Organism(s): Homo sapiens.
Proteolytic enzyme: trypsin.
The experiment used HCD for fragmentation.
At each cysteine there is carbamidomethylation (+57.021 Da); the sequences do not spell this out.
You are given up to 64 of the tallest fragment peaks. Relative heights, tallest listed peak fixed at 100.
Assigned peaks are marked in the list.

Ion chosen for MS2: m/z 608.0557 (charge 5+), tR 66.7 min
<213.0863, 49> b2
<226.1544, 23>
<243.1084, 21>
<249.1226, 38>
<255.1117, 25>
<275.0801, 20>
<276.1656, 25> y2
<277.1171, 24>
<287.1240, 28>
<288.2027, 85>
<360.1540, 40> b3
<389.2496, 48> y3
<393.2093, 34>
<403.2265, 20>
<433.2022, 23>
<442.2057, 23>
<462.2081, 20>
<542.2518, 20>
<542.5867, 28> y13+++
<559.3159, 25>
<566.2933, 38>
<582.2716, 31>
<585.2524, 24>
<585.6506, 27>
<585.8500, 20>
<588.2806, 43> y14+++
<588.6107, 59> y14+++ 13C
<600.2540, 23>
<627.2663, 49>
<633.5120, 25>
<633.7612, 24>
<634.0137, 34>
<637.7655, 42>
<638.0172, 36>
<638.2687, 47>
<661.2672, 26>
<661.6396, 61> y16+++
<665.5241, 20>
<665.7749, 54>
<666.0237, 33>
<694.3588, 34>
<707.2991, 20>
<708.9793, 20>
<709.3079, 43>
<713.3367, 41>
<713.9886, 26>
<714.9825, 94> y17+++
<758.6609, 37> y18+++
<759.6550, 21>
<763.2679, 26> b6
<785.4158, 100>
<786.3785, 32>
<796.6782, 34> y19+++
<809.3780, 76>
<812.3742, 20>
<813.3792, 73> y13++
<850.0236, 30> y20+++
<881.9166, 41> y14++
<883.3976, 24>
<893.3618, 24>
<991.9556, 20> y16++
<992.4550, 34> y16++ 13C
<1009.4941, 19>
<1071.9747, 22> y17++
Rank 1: DPFECNMCGYHSQDRYEFSSHITR
P(correct): 90%
PTMs: only the fixed ones | Chemical formula: C128H182N38O43S3 | Intensity explained: 34% | Bond coverage: 11 of 23 | From protein: DNA-binding protein Ikaros (IKZF1, Q13422) | Precursor neutral mass: 3035.242 Da